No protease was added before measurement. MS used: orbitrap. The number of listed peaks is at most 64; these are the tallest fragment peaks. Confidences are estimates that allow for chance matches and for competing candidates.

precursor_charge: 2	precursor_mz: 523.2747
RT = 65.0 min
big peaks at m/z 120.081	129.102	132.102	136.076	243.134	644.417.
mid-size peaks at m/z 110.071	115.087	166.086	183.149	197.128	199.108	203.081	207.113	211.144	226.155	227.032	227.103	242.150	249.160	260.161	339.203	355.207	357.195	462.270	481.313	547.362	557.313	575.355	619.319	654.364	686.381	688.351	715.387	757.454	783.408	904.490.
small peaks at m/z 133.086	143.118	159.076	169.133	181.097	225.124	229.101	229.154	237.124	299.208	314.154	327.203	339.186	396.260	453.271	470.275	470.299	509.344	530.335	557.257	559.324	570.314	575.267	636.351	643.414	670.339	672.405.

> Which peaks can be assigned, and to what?
y1+ +I = 132.102 | b2+ +MP = 229.101 | b3+ +K = 357.195 | b4+ +I = 470.275 | b5+ +S = 557.313 | b6+ +M = 688.351 | y2-H2O+ = 243.134 | b3-H2O+ = 339.186 | b6-H2O+ = 670.339

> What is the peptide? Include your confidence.
MPKISMPEI
Probability: 99%
Alternative assignments: none in contention
Likely interfering peptide: IYKGIPLQL, charge 2, m/z 522.83; its peaks: y2+ = 260.161 | b4+ = 462.270 | y4+ = 470.299 | b5+ = 575.355 | b6+ = 672.405